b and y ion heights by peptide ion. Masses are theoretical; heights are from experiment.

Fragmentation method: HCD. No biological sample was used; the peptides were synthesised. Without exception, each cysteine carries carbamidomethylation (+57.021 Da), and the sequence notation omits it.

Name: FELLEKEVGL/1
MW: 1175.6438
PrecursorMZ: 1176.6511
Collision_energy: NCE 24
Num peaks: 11
390.202 5 b3
503.286 3 b4
545.329 10 y5
632.329 12 b5
674.372 6 y6
760.424 11 b6
787.456 3 y7
889.467 41 b7
900.540 6 y8
988.535 100 b8
1045.556 24 b9

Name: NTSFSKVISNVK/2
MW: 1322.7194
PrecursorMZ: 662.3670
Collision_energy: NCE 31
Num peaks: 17
147.113 34 y1
246.181 16 y2
360.224 21 y3
437.771 2 y8^2
447.256 98 y4
511.306 11 y9^2
554.822 6 y10^2
560.340 86 y5
605.346 56 y11^2
659.409 100 y6
665.325 16 b6
764.394 21 b7
874.536 4 y8
877.478 19 b8
964.510 7 b9
1078.553 6 b10
1177.621 7 b11

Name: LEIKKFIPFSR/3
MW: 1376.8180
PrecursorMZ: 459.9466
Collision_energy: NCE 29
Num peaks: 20
175.119 3 y1
243.134 31 b2
253.640 87 y4^2
262.151 6 y2
310.182 2 y5^2
356.218 2 b3
380.242 4 b6^2
409.219 17 y3
436.784 11 b7^2
447.763 5 y7^2
506.272 100 y4
511.811 7 y8^2
568.353 12 y9^2
612.408 3 b5
619.356 3 y5
632.874 8 y10^2
759.476 10 b6
766.425 5 y6
872.560 5 b7
894.520 4 y7

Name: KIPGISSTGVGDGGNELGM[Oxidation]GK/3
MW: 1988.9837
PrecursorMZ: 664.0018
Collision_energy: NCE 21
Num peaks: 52
147.113 3 y1
204.134 23 y2
242.186 54 b2
325.663 2 y6^2
339.239 1 b3
351.170 8 y3
382.684 5 y7^2
408.191 58 y4
411.195 7 y8^2
421.243 9 b9^2
439.705 16 y9^2
470.777 44 b10^2
497.219 15 y10^2
499.287 17 b11^2
509.345 27 b5
521.275 43 y5
525.730 55 y11^2
556.801 16 b12^2
575.264 12 y12^2
585.312 14 b13^2
596.377 4 b6
603.775 11 y13^2
613.822 13 b14^2
650.318 23 y6
654.298 6 y14^2
670.844 14 b15^2
683.409 3 b7
697.814 4 y15^2
735.365 34 b16^2
741.330 20 y16^2
764.361 17 y7
784.456 10 b8
791.907 19 b17^2
820.418 5 b18^2
821.382 24 y8
826.383 1 y18^2
841.478 40 b9
874.910 100 y19^2
878.404 35 y9
893.936 13 b19^2
922.446 1 b20^2
931.452 2 y20^2
940.546 38 b10
993.431 20 y10
997.568 10 b11
1050.452 54 y11
1112.595 9 b12
1149.521 2 y12
1169.616 2 b13
1206.542 3 y13
1226.638 3 b14
1340.680 2 b15

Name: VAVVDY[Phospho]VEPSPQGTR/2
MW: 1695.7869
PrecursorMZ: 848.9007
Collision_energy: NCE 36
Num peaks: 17
171.113 31 b2
175.119 5 y1
270.181 25 b3
276.167 1 y2
333.188 6 y3
369.250 2 b4
461.247 2 y4
484.277 1 b5
558.299 17 y5
645.331 5 y6
727.306 4 b6
742.384 100 y7
871.427 31 y8
970.495 20 y9
1213.525 11 y10
1328.552 19 y11
1427.620 8 y12

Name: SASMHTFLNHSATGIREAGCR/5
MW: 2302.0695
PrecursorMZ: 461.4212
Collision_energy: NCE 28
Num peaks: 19
159.076 29 b2
175.119 8 y1
438.883 20 y12^3
459.732 3 y8^2
476.897 6 y13^3
510.256 33 y9^2
514.592 11 y14^3
519.249 4 b15^3
545.775 58 y10^2
563.614 9 y15^3
589.291 100 y11^2
597.297 31 y16^3
637.976 4 b18^3
642.983 24 y17^3
657.820 25 y12^2
714.842 18 y13^2
771.384 10 y14^2
844.918 7 y15^2
895.442 4 y16^2

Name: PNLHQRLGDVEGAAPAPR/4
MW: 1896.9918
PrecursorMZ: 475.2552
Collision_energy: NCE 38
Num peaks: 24
175.119 27 y1
212.103 22 b2
220.634 28 y4^2
256.153 5 y5^2
272.172 27 y2
325.187 8 b3
343.209 21 y3
344.518 3 b9^3
373.706 3 b6^2
440.262 100 y4
458.759 2 b8^2
462.246 4 b4
511.299 10 y5
516.273 63 b9^2
520.262 2 y11^2
565.807 14 b10^2
590.305 2 b5
630.328 9 b11^2
639.357 6 y7
658.839 26 b12^2
694.357 5 b13^2
746.406 2 b6
859.490 1 b7
1031.538 7 b9

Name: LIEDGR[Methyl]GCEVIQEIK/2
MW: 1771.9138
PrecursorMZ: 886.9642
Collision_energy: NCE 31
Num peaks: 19
147.113 47 y1
227.175 25 b2
260.197 69 y2
389.239 27 y3
517.298 28 y4
522.743 22 b9^2
572.277 42 b10^2
630.382 22 y5
651.845 99 y11^2
692.848 28 b12^2
709.359 25 y12^2
757.369 56 b13^2
830.422 11 y14^2
1044.478 45 b9
1075.545 12 y9
1143.546 93 b10
1256.630 100 b11
1513.732 74 b13
1626.816 12 b14

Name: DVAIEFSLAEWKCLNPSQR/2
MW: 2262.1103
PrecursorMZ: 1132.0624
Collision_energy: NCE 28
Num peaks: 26
175.119 19 y1
215.103 14 b2
286.140 66 b3
399.224 27 b4
487.262 100 y4
528.266 49 b5
601.305 47 y5
675.335 17 b6
714.389 18 y6
762.367 16 b7
794.899 11 y13^2
868.433 51 y14^2
874.420 81 y7
875.451 35 b8
932.954 48 y15^2
946.488 38 b9
989.496 15 y16^2
1002.515 65 y8
1025.015 33 y17^2
1074.549 52 y18^2
1075.531 18 b10
1188.594 75 y9
1317.637 66 y10
1388.674 80 y11
1501.758 11 y12
1588.790 14 y13

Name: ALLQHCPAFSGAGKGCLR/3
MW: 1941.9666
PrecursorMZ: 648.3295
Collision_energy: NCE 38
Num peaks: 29
175.119 74 y1
185.128 65 b2
288.203 13 y2
298.213 10 b3
317.179 9 y5^2
345.689 15 y6^2
409.719 9 y8^2
446.229 9 b8^2
448.234 10 y3
453.235 21 y9^2
505.255 88 y4
526.769 8 y10^2
563.330 27 b5
610.814 19 y12^2
627.308 8 b12^2
633.350 18 y5
690.372 72 y6
690.829 19 y13^2
723.361 33 b6
759.359 12 y14^2
761.409 23 y7
818.430 71 y8
820.413 8 b7
891.451 24 b8
905.462 100 y9
1052.531 45 y10
1123.568 18 y11
1220.620 74 y12
1380.651 15 y13

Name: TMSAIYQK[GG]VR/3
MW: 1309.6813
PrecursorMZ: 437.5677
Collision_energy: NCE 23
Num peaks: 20
175.119 19 y1
233.095 36 b2
258.666 4 y3^2
274.187 37 y2
320.127 5 b3
322.696 5 y4^2
391.165 16 b4
404.227 40 y5^2
460.769 36 y6^2
496.288 10 y7^2
504.249 18 b5
516.325 76 y3
519.258 2 b8^2
539.804 100 y8^2
605.324 17 y9^2
644.384 71 y4
667.312 4 b6
807.447 73 y5
920.531 12 y6
991.568 2 y7

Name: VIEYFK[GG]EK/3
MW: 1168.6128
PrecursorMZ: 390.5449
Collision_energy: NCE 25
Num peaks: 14
147.113 21 y1
213.160 63 b2
259.650 1 y3^2
276.155 51 y2
333.184 15 y4^2
342.202 36 b3
414.716 12 y5^2
505.266 9 b4
518.293 100 y3
535.779 11 y7^2
652.334 2 b5
665.362 92 y4
828.425 81 y5
957.468 29 y6